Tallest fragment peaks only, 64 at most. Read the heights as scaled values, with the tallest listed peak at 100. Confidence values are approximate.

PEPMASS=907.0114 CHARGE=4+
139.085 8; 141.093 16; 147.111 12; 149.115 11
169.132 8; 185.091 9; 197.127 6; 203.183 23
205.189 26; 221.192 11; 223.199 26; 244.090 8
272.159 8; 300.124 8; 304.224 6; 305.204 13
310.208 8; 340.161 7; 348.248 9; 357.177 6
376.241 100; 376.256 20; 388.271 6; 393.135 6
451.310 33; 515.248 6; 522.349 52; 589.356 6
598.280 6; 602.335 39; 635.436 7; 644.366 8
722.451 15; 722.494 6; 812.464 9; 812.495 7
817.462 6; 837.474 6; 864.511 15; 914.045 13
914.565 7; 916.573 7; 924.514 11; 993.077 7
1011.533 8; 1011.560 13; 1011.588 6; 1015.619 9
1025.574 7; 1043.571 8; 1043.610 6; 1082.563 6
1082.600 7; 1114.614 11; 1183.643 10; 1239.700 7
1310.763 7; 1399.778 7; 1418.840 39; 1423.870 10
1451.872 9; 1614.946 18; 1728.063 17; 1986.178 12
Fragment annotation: 272.159 = TGL internal | 357.177 = LQD internal | 376.256 = b1 | 451.310 = y1 | 522.349 = y2 | 602.335 = b3 | 635.436 = y3 | 812.495 = b5 | 924.514 = y6 | 1011.560 = y7 | 1082.600 = y8 | 1183.643 = y9 | 1418.840 = b8 | 1614.946 = b10 | 1728.063 = b11
Best hit: [iTRAQ8plex]-APEPISSK[iTRAQ8plex]PVIVTGLQDTTASSDSIAK[iTRAQ8plex]
Match probability: 0.99
Modifications: an iTRAQ 8-plex tag on the N-terminus, an iTRAQ 8-plex tag on K8 and an iTRAQ 8-plex tag on K27
Molecular formula: C138[13C]21H270N39[15N]3O52
Calculated mass: 3624.0390 Da
Matched intensity: 34%
Bonds covered: 13 of 26
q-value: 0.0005
Species: Felis catus
Observed mass: 3624.016 Da
Order not shown by the fragments: P2-E3, P4-I5, S6-K8, P9-V10, V12-T18, S22-S24

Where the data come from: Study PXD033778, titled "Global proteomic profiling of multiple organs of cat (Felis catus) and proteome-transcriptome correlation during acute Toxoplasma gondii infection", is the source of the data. Organism of origin: Felis catus. Experimental condition: time: 7 days post-infection. Protein cleavage by trypsin. Instrument = TripleTOF 5600.